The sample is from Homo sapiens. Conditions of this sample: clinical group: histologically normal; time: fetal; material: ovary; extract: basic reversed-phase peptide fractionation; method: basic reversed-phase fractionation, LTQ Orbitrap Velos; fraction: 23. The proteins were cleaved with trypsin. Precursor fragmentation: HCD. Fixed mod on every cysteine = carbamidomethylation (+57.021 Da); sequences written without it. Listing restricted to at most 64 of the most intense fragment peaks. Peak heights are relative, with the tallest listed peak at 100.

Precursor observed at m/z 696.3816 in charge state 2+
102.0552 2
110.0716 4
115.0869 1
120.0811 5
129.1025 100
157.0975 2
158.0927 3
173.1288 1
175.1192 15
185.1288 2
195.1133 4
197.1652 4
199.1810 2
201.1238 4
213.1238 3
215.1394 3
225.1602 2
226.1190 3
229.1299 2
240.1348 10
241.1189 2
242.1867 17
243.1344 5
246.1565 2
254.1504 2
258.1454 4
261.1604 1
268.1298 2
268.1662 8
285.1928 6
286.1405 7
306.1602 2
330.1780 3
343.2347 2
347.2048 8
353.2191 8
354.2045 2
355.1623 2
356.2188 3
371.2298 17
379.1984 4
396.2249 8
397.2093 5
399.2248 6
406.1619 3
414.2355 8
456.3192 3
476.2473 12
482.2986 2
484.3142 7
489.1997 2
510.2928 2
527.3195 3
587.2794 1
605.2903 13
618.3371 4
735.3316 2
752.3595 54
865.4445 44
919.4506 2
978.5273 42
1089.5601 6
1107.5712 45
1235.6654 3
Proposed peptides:
1. (+43.01)-LKELIFEETAR [99%]
Chemical formula: C62H102N16O20 | Theoretical neutral mass: 1390.7456 Da | Protein's organism: Homo sapiens
Ion assignments:
m/z 102.0552: imm. E
m/z 120.0811: imm. F
m/z 129.1025: a1+
m/z 157.0975: b1+
m/z 158.0927: y1-NH3+
m/z 175.1192: y1+
m/z 215.1394: int. EL-CO
m/z 229.1299: y2-NH3+
m/z 240.1348: int. KE-H2O
m/z 243.1344: int. EL
m/z 246.1565: y2+
m/z 258.1454: int. KE
m/z 261.1604: int. IF
m/z 268.1662: b2-NH3+
m/z 285.1928: b2+
m/z 330.1780: y3-NH3+
m/z 347.2048: y3+
m/z 353.2191: int. KEL-H2O
m/z 356.2188: int. ELI
m/z 371.2298: int. KEL
m/z 396.2249: b3-H2O+
m/z 397.2093: b3-NH3+
m/z 406.1619: int. FEE
m/z 414.2355: b3+
m/z 476.2473: y4+
m/z 484.3142: int. KELI
m/z 510.2928: b4-NH3+
m/z 527.3195: b4+
m/z 587.2794: y5-H2O+
m/z 605.2903: y5+
m/z 618.3371: y10++
m/z 735.3316: y6-NH3+
m/z 752.3595: y6+
m/z 865.4445: y7+
m/z 978.5273: y8+
m/z 1089.5601: y9-H2O+
m/z 1107.5712: y9+
m/z 1235.6654: y10+